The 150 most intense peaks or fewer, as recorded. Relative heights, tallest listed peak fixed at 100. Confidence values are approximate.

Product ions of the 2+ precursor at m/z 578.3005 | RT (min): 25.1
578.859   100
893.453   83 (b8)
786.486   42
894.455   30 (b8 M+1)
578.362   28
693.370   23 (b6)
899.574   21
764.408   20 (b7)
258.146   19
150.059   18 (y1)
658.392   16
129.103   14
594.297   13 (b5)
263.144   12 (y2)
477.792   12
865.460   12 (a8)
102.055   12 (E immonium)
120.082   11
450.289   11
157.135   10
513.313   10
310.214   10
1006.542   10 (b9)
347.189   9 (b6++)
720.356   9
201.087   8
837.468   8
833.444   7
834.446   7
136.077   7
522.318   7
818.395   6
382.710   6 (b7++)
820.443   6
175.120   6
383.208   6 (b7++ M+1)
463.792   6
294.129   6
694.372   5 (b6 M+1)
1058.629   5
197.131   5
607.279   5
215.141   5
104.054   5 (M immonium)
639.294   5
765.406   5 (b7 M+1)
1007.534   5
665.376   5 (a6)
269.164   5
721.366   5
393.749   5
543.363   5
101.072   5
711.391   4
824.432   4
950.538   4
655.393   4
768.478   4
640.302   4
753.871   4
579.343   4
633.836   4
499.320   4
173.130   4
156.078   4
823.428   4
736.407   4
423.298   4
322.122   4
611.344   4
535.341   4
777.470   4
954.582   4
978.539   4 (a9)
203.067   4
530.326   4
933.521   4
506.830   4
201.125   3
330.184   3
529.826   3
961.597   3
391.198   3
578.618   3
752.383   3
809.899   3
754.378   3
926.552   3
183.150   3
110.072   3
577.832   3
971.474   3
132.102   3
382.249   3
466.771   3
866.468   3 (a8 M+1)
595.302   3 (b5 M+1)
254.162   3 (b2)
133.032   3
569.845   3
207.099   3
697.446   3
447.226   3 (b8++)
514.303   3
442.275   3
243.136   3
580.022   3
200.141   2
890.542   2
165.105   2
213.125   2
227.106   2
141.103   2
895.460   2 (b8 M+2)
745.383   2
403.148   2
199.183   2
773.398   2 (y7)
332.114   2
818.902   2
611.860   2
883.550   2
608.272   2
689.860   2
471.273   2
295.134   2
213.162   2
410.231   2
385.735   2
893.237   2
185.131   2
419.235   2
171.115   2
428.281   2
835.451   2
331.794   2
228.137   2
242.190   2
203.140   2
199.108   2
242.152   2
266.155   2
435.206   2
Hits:
1. RPEPNVAEIM, probability 98%
Chemical formula: C49H82N14O16S; Monoisotopic mass: 1154.5754 Da; Precursor mass error: +9.6 ppm; Matched intensity: 30%; Backbone bonds with an ion: 7 of 9; Specificity: one end was not made by the enzyme; Residues the ladder does not order: R1-P2, P4-N5

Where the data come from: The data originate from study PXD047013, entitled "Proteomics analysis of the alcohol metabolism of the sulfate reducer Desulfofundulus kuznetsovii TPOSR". The analysed material came from Desulfofundulus sp. TPOSR. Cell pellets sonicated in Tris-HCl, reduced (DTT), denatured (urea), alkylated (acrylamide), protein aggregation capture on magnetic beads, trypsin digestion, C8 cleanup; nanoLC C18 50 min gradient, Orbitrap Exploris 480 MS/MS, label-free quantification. Experimental condition: strain: TPOSR (DSM 110707); genome: GCF_011393055.1; material: cells; treatment: methanol (20 mM) as electron donor; time: mid-exponential phase. Digestion of the proteins employed trypsin. Which instrument and fragmentation? Orbitrap Exploris 480 and HCD.